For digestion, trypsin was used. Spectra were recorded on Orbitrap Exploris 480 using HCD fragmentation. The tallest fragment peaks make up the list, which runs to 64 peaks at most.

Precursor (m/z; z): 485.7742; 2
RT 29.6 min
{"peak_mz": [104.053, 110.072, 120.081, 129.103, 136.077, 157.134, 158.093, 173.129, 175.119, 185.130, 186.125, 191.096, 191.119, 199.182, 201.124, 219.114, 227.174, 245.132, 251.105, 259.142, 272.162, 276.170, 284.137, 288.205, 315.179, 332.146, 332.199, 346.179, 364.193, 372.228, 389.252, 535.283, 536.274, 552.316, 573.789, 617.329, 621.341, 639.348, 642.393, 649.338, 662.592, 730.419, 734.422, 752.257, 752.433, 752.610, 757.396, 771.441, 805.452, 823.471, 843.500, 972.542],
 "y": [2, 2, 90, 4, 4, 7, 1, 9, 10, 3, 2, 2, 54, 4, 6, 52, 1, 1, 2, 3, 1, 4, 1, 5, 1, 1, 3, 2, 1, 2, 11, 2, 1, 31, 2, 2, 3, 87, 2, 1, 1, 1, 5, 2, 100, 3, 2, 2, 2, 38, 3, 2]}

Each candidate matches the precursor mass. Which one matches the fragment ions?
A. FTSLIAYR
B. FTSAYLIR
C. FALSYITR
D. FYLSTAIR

FALSYITR, labeled C.

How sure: 99%
Peak identities: y6 = 752.43, imm(F) = 120.08, y5 = 639.35, a2 = 191.12, b2 = 219.11, y7 = 823.47, y4 = 552.32, y3 = 389.25, y1 = 175.12, int(LS-CO) = 173.13, int(AL-CO) = 157.13, int(LS) = 201.12, y6-H2O = 734.42, imm(Y) = 136.08, y2 = 276.17, y2-NH3 = 259.14, b3 = 332.20, int(AL) = 185.13, y5-H2O = 621.34, y3-NH3 = 372.23, int(SY) = 251.11, int(ALS) = 272.16, y1-NH3 = 158.09